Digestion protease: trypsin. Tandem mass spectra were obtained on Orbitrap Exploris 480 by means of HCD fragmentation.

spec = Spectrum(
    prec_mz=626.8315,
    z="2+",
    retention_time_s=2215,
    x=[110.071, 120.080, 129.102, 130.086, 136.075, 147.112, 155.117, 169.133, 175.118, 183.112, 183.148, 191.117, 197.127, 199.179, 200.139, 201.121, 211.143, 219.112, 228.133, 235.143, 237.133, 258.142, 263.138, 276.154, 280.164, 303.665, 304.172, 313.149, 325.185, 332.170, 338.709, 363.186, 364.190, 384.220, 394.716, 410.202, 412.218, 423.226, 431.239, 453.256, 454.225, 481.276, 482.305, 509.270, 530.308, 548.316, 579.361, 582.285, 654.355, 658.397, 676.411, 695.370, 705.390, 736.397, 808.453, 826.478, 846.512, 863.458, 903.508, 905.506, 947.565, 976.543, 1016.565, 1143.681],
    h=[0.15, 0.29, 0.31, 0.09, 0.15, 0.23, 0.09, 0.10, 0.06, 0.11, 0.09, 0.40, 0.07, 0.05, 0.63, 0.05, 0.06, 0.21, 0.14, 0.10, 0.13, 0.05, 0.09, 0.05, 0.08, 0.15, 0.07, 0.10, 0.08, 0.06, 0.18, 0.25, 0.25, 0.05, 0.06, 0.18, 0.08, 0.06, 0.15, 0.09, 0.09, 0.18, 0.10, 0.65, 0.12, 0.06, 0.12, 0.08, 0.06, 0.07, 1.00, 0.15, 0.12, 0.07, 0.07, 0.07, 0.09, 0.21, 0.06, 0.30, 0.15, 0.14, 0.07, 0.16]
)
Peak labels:
mz,ion
147.112,y1 +K
454.225,y4 +SGY
582.285,y5 +Q
695.370,y6 +L
808.453,y7 +L
905.506,y8 +P
453.256,y8 2+
219.112,b2 +AF
129.102,y1-H2O
130.086,y1-NH3
509.270,y9-NH3 2+
191.117,a2
120.080,imm F
136.075,imm Y
Peptide: AFEPLLQSGYK
Match confidence: 0.99
PTMs: none
Chemical formula: C59H89N13O17
Theoretical neutral mass: 1251.6499 Da
Precursor error: -1.2 ppm
Share of listed intensity explained: 32%
Bond coverage: 7 of 10
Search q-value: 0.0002
Neutral mass: 1251.648 Da
Probable second peptide in the scan: NLPPSGAVPVTGIPPHVVK, 3+, precursor 627.03. Ions: b2 228.133, b3 325.185, y4 482.305, y5 579.361, y6 676.411, b8 736.397, y8 846.512, y9 947.565, y11 1143.681